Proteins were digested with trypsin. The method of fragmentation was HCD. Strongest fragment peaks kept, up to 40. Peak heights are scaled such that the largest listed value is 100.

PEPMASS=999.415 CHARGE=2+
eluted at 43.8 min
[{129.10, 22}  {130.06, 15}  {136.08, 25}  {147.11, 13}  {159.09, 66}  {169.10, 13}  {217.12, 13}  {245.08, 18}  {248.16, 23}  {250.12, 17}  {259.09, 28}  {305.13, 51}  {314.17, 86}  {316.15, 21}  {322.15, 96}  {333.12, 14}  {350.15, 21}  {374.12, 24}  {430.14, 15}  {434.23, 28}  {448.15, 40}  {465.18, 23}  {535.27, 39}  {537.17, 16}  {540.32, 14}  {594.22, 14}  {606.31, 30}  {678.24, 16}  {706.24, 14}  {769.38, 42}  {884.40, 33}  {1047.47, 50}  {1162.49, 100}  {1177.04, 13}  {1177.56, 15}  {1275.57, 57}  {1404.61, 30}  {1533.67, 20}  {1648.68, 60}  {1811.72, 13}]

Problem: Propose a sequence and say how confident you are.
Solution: {"WYDEEIDYDYATGETK": "99%"}

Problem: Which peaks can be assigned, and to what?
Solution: y10 1162.49, a2 322.15, imm W 159.09, y14 1648.68, y11 1275.57, y9 1047.47, y7 769.38, y5 535.27, y8 884.40, y6 606.31, y12 1404.61, y4 434.23, EE internal 259.09, imm Y 136.08, DEE internal 374.12, y2 248.16, b3 465.18, y1-H2O 129.10, b2 350.15, y13 1533.67, DE internal 245.08, b4 594.22, y1 147.11